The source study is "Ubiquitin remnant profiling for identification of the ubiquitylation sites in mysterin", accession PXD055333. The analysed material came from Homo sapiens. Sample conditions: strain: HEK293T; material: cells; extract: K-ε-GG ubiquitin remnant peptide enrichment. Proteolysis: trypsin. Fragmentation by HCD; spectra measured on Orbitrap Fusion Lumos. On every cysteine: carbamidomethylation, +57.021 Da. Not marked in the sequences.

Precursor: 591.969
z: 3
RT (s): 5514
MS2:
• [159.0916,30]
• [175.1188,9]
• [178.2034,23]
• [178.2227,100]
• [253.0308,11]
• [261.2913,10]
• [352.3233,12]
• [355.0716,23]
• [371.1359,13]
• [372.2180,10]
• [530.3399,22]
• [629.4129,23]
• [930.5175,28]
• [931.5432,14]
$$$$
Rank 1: DSWLDNIDWVK[GG]IR
Conf.: 90%
Runners-up: none
Modifications: a diglycine remnant of ubiquitin on K11 | Elemental formula: C80H120N22O24 | Backbone bonds with an ion: 4 of 12 | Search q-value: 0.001 | Protein match: CD2 antigen cytoplasmic tail-binding protein 2 (CD2BP2, O95400) | Taxon: Homo sapiens | Neutral mass: 1772.885 Da | Residues whose order the peaks leave open: D1-I7, D8-W9, K11-I12
Peak labels:
m/z 159.0916: imm W
m/z 175.1188: y1
m/z 371.1359: b3-H2O
m/z 530.3399: y3
m/z 629.4129: y4
m/z 930.5175: y6